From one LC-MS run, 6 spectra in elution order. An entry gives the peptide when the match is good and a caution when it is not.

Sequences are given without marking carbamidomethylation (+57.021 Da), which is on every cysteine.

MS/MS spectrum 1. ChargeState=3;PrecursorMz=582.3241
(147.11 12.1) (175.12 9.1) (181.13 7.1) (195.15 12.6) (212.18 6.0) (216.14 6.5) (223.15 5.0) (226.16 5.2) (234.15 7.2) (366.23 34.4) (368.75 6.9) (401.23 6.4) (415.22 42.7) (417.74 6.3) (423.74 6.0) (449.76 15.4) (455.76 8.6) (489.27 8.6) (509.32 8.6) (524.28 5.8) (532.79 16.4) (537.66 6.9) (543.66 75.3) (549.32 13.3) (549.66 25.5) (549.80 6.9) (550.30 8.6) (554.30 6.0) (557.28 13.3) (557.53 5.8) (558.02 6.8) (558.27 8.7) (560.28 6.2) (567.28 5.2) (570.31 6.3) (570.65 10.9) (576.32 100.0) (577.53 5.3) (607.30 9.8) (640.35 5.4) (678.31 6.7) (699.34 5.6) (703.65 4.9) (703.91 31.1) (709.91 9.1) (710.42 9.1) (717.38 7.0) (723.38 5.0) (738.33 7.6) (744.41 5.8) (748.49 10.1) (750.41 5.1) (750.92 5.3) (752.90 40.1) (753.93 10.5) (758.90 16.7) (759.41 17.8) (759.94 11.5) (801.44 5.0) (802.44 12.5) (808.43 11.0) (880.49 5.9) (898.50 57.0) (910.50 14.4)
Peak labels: -
Call: no reliable match

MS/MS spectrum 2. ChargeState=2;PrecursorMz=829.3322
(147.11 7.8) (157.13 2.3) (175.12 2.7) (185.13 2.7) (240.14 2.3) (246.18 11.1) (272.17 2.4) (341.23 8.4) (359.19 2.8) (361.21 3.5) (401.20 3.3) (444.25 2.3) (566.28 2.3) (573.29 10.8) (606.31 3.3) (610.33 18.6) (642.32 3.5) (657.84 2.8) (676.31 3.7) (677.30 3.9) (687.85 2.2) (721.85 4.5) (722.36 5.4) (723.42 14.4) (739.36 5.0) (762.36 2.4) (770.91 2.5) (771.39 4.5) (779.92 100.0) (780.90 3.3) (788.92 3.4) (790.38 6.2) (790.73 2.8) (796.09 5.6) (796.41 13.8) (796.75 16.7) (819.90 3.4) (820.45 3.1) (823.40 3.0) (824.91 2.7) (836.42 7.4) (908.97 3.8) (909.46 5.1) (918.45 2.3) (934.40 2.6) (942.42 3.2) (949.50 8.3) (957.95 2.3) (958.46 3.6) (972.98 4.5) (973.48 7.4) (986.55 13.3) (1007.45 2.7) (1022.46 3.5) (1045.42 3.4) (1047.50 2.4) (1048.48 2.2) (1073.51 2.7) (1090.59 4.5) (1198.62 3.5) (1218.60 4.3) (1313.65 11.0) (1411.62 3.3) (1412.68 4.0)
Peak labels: -
Call: no reliable match

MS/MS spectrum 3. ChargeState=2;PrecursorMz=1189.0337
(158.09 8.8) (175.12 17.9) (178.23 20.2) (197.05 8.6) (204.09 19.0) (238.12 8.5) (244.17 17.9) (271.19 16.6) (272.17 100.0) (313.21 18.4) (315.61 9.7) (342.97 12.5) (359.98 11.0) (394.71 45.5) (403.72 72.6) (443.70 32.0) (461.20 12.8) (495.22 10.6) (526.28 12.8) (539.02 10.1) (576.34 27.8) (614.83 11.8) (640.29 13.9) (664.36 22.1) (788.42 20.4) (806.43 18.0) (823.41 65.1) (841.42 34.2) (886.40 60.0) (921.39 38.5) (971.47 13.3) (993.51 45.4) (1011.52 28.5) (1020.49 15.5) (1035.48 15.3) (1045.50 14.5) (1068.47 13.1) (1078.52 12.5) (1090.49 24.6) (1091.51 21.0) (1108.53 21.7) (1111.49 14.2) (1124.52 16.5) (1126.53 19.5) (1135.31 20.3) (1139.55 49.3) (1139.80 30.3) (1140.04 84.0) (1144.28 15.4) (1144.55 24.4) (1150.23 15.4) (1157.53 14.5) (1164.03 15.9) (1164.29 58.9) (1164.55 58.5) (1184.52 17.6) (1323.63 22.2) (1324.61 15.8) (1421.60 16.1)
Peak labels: -
Call: none found

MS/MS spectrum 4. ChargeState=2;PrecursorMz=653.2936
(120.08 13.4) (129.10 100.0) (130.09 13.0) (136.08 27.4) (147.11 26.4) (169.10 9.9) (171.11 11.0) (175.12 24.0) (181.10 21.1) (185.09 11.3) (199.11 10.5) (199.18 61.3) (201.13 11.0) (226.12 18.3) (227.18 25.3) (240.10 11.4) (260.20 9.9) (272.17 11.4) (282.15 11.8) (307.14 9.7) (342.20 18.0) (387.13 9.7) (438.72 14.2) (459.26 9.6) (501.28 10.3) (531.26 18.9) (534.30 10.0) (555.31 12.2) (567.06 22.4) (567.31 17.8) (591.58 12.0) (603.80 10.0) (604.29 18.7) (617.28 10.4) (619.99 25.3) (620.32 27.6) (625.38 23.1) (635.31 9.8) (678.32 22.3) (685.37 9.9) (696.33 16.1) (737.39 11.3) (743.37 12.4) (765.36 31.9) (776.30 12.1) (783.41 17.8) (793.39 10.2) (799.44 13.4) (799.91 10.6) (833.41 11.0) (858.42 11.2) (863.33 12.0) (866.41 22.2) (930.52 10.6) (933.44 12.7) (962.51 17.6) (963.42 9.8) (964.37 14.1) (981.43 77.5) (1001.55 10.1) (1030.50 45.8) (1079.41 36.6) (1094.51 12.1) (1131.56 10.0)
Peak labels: 120.08 is imm(F); 175.12 is y1; 199.18 is a2; 227.18 is b2; 342.20 is b3; 531.26 is y5-H3PO4; 678.32 is y6-H3PO4; 765.36 is y7-H3PO4; 776.30 is y6; 863.33 is y7; 866.41 is y8-H3PO4; 964.37 is y8; 981.43 is y9-H3PO4; 1079.41 is y9; 1094.51 is y10-H3PO4
Call: LLDTSFAS[+79.9663]SER
Probability correct: 50%
Other candidates: LLDTSFASS[+79.9663]ER (45%)
The peaks do not settle the modification site.

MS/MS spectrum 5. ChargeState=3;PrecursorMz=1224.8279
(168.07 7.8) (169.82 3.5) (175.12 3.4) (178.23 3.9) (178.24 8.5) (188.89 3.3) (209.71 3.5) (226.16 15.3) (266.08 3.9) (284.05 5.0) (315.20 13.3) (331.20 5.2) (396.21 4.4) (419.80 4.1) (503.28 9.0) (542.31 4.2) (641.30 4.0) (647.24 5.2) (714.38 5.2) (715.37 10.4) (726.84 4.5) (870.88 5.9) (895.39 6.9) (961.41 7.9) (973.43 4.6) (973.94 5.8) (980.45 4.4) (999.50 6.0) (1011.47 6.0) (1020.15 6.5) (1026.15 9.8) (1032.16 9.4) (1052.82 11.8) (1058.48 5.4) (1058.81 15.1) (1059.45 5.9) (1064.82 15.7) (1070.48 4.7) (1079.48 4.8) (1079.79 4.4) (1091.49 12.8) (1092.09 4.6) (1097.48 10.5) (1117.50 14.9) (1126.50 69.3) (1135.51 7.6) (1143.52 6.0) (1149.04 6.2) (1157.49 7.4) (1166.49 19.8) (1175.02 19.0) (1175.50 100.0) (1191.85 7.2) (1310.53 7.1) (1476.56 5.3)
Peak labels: -
Call: no peptide assigned

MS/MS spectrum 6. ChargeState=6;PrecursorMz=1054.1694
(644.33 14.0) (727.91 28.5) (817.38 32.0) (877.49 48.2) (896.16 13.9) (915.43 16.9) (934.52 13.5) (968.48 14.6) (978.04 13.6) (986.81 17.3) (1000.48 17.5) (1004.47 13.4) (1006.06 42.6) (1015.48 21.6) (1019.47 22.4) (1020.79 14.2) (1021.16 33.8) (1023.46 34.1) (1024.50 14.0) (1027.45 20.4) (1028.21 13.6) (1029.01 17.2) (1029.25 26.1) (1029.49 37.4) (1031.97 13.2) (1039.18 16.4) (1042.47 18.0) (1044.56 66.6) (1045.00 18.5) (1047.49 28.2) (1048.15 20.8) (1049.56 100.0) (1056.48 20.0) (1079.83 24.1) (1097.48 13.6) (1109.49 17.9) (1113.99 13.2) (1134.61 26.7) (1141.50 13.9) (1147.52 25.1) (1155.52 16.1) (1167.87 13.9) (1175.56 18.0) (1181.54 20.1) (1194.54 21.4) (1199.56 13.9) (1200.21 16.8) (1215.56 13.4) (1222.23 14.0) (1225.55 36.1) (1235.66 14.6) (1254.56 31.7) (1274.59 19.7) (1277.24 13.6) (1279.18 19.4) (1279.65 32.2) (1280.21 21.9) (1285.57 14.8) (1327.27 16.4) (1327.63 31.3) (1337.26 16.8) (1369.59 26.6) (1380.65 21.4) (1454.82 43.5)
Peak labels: -
Call: unknown

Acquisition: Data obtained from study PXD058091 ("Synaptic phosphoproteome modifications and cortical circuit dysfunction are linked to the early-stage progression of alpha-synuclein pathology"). The sample was taken from Mus musculus. Sample details: strain: C57; material: sensorimotor cortex homogenate; treatment: alpha-synuclein preformed fibrils; time: 3 months post-injection; extract: phosphopeptide enrichment (PolyMAC). Proteolytic enzyme: trypsin. Instrument = Orbitrap Fusion Lumos; fragmentation = HCD.